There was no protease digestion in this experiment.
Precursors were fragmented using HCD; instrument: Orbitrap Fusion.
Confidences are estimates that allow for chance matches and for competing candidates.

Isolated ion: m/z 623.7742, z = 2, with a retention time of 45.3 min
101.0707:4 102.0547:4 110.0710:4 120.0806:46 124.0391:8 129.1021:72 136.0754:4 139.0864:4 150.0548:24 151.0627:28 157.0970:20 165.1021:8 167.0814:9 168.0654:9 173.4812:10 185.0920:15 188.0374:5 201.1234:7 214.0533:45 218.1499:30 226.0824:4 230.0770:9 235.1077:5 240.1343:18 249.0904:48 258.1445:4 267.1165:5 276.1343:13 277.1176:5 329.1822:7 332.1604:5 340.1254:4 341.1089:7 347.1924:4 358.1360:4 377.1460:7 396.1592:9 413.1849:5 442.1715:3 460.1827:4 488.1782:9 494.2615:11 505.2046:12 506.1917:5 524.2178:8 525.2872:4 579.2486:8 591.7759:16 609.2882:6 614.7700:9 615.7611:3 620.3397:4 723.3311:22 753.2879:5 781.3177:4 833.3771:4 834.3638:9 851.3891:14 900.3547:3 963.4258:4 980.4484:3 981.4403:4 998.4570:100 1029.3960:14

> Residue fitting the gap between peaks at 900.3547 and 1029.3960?
It works out to 129.0413, which fits glutamate (E) (residue mass 129.0426).

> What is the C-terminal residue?
Alanine (A).

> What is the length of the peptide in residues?
Peptide length = 10 residues.

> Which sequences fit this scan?
TM[+15.9949]FQNDFEKA (99%)

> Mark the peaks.
y8 at 998.4570, b2 at 249.0904, F immonium at 120.0806, y2 at 218.1499, y6 at 723.3311, EK-H2O internal at 240.1343, parent-CH4SO^2 at 591.7759, b2-CH4SO at 185.0920, y7 at 851.3891, b8 at 1029.3960, FQ internal at 276.1343, FQND internal at 505.2046, y4 at 494.2615, b3 at 396.1592, parent-H2O^2 at 614.7700, y7-NH3 at 834.3638, ND internal at 230.0770, b4 at 524.2178, b9^2 at 579.2486, NDF internal at 377.1460, y2-NH3 at 201.1234, y3-H2O at 329.1822, y5 at 609.2882, b3-CH4SO at 332.1604, FE internal at 277.1176, NDFE internal at 506.1917, b6 at 753.2879, y3 at 347.1924, EK internal at 258.1445, QND internal at 358.1360, y7-H2O at 833.3771, Q immonium at 101.0707, y8-NH3 at 981.4403, E immonium at 102.0547, b7 at 900.3547, y8-H2O at 980.4484

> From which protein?
Centriole and centriolar satellite protein OFD1 (OFD1, O75665), residues 243 to 252.

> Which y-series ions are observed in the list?
y2, y3, y4, y5, y6, y7 and y8.

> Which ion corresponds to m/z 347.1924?
m/z 347.1924 corresponds to y3, i.e. the last 3 residues (EKA), charge 1+.

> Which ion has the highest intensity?
m/z 998.4570 is due to y8, that is, the last 8 residues (FQNDFEKA), charge 1+.